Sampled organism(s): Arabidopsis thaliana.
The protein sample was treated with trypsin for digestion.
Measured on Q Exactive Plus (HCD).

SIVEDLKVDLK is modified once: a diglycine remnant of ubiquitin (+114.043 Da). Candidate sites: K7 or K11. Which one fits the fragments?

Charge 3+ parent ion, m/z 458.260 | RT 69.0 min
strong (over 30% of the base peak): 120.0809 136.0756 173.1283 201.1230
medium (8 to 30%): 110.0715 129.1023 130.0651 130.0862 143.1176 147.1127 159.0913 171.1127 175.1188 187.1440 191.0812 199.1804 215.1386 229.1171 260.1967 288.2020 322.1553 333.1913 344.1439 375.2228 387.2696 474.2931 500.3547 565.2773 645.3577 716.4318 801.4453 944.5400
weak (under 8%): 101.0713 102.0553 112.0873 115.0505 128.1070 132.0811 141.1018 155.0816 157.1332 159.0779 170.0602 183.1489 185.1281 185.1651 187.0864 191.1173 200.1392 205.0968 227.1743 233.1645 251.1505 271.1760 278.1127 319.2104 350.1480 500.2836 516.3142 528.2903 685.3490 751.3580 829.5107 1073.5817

The residue carrying it is K7: SIVEDLK[GG]VDLK. Ion evidence (y1 at 147.1127, y2 at 260.1967 and y4 at 474.2931) fits K7, not K11.

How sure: 99%
Assigned peaks: 102.0553 is imm(E), 129.1023 is y1-H2O, 130.0862 is y1-NH3, 147.1127 is y1, 173.1283 is a2, 201.1230 is b2, 260.1967 is y2, 344.1439 is internal VED, 375.2228 is y3, 474.2931 is y4, 528.2903 is y8-H2O++, 716.4318 is y5, 829.5107 is y6, 944.5400 is y7, 1073.5817 is y8